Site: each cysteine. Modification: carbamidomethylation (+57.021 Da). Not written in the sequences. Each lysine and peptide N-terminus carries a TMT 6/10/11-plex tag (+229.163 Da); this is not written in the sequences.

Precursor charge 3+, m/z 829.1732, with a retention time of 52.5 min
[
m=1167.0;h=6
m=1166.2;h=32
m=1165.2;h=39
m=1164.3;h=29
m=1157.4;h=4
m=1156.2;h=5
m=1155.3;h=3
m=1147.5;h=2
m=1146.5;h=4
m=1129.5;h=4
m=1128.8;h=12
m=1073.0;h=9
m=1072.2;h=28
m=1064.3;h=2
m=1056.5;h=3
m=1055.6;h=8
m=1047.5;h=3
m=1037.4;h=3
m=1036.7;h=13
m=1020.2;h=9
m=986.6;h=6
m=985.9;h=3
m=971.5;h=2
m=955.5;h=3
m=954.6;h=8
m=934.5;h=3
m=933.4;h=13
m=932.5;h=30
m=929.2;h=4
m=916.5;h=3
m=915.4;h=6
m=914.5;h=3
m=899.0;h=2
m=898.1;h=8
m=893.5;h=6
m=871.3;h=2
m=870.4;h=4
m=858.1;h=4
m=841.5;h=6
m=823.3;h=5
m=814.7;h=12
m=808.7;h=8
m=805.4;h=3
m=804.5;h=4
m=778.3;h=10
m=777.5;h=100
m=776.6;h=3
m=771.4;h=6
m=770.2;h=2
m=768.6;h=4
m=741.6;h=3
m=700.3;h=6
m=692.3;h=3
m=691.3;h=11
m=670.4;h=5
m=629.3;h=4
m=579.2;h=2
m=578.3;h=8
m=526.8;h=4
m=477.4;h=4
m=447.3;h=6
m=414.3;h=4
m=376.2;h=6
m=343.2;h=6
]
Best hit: LATNAAVTVLRVDQIIMAK
Confidence in the match: 0.99
Modified residues: only the fixed ones | Calculated monoisotopic mass: 2484.4867 Da | Precursor mass error: +4.4 ppm | Protein match: T-complex protein 1 subunit theta (CCT8, P50990) | Position in protein: 510-528 | Precursor neutral mass: 2484.498 Da | Residues whose order the peaks leave open: T3-N4, V9-R11
Explained peaks: 376.2 = y1 | 447.3 = y2 | 578.3 = y3 | 691.3 = y4 | 804.5 = y5 | 932.5 = y6 | 1047.5 = y7 | 1146.5 = y8 | 808.7 = y12²⁺ | 858.1 = y13²⁺ | 893.5 = y14²⁺ | 929.2 = y15²⁺ | 1036.7 = y17²⁺ | 1072.2 = y18²⁺ | 343.2 = b1 | 414.3 = b2 | 629.3 = b4 | 700.3 = b5 | 771.4 = b6 | 870.4 = b7 | 971.5 = b8 | 670.4 = b11²⁺ | 777.5 = b13²⁺ | 841.5 = b14²⁺ | 898.1 = b15²⁺ | 1020.2 = b17²⁺ | 1055.6 = b18²⁺ | 914.5 = y6-H2O | 579.2 = y3 iso1 | 692.3 = y4 iso1 | 871.3 = b7 iso1 | 933.4 = y6 iso1 | 1147.5 = y8 iso1

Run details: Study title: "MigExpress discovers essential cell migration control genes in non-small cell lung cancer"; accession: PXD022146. Sample from Homo sapiens. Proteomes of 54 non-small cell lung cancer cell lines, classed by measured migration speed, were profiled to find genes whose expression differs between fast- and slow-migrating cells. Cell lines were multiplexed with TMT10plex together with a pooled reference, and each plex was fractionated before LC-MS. Sample conditions: material: cultured cells (cell lysate); medium: RPMI with 10% FBS. Proteins were cut into peptides with trypsin. The instrument was Orbitrap Fusion Lumos, and the fragmentation method was CID. Fragments were measured at unit resolution, so match them within 0.5 m/z.